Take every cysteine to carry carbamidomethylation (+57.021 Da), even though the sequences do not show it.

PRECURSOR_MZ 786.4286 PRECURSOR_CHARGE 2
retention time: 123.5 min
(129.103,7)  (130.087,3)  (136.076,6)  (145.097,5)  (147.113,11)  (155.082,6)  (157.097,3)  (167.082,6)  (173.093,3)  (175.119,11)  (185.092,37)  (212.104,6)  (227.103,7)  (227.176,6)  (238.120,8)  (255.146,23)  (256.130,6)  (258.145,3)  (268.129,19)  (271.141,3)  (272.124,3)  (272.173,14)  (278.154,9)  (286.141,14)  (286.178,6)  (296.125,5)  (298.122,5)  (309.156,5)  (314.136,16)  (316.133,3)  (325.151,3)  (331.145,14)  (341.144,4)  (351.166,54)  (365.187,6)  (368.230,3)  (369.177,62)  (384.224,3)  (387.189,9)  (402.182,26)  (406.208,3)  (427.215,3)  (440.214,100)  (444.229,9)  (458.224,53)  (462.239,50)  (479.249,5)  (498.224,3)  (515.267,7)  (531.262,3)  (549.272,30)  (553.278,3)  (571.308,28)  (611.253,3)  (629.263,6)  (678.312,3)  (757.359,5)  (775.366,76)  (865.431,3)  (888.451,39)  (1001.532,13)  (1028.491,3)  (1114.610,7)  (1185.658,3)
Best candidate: [+42.0106]-AATTALILPESPSMK
Posterior probability: 99%
Other possibilities: none found
Modified residues: acetylation on the N-terminus
Formula: C69H118N16O23S
Share of listed intensity explained: 76%
Taxon: Felis catus
Measured neutral mass: 1570.843 Da
Order taken from the database: A1-A2
Ions assigned:
(129.103,7)[y1-18]  (130.087,3)[y1-17]  (136.076,6)[?]  (145.097,5)[internal-AT-28]  (147.113,11)[y1]  (155.082,6)[internal-AT-18]  (157.097,3)[a2]  (167.082,6)[b2-18]  (173.093,3)[internal-AT]  (175.119,11)[?]  (185.092,37)[b2]  (212.104,6)[?]  (227.103,7)[internal-PE]  (227.176,6)[internal-LI]  (238.120,8)[?]  (255.146,23)[?]  (256.130,6)[?]  (258.145,3)[a3]  (268.129,19)[b3-18]  (271.141,3)[?]  (272.124,3)[internal-SPS]  (272.173,14)[?]  (278.154,9)[y2]  (286.141,14)[b3]  (286.178,6)[internal-TAL]  (296.125,5)[internal-PES-18]  (298.122,5)[internal-PSM-18]  (309.156,5)[?]  (314.136,16)[internal-PES]  (316.133,3)[internal-PSM]  (325.151,3)[?]  (331.145,14)[?]  (341.144,4)[?]  (351.166,54)[?]  (365.187,6)[y3]  (368.230,3)[?]  (369.177,62)[b4-18]  (384.224,3)[?]  (387.189,9)[b4]  (402.182,26)[?]  (406.208,3)[?]  (427.215,3)[?]  (440.214,100)[b5-18]  (444.229,9)[y4-18]  (458.224,53)[b5]  (462.239,50)[y4]  (479.249,5)[?]  (498.224,3)[internal-PESPS]  (515.267,7)[?]  (531.262,3)[y5-18]  (549.272,30)[y5]  (553.278,3)[?]  (571.308,28)[b6]  (611.253,3)[?]  (629.263,6)[internal-PESPSM]  (678.312,3)[y6]  (757.359,5)[y7-18]  (775.366,76)[y7]  (865.431,3)[?]  (888.451,39)[y8]  (1001.532,13)[y9]  (1028.491,3)[?]  (1114.610,7)[y10]  (1185.658,3)[y11]

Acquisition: Source species: Felis catus. The enzyme used for digestion was trypsin. Acquired on Q Exactive HF with HCD.